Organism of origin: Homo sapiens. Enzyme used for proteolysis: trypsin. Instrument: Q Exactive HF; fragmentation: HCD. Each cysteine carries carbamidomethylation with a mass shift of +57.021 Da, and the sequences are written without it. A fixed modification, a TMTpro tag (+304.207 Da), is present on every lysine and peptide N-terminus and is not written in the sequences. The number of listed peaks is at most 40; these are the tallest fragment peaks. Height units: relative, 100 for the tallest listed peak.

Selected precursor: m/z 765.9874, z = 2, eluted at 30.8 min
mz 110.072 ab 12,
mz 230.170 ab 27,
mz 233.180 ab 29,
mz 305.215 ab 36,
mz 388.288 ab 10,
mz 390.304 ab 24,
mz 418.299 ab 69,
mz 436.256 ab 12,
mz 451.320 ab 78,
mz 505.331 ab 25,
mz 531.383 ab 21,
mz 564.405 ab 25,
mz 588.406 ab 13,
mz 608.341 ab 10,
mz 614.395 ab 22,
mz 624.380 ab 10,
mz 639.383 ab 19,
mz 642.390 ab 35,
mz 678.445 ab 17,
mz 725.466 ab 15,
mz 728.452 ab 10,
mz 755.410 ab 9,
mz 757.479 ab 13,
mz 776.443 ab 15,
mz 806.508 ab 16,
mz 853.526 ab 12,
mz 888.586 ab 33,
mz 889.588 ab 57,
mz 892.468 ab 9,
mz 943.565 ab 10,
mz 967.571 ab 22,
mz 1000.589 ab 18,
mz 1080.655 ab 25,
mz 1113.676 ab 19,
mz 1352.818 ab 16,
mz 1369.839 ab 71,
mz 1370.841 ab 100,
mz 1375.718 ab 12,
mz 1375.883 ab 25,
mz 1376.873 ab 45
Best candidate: LLGHQNLK
Conf.: almost certain, 99%
Modified residues: only the fixed ones
Chemical formula: C57[13C]14H121N15[15N]4O17
Calculated mass: 1529.9539 Da
Precursor error: +4.1 ppm
Intensity explained: 43%
Source protein: Hyaluronan mediated motility receptor (HMMR, O75330)
Residues: 628-635
Species: Homo sapiens
Measured neutral mass: 1529.960 Da
Order taken from the database: none
Fragment annotation:
ion	m/z
Imm-H	110.072
intact tag	305.215
a1	390.304
b1	418.299
y1	451.320
b2	531.383
y2	564.405
b3	588.406
y3	678.445
b4	725.466
p-NH3(2+)	757.479
y4	806.508
b5	853.526
y5	943.565
b6	967.571
y6	1000.589
b7	1080.655
y7	1113.676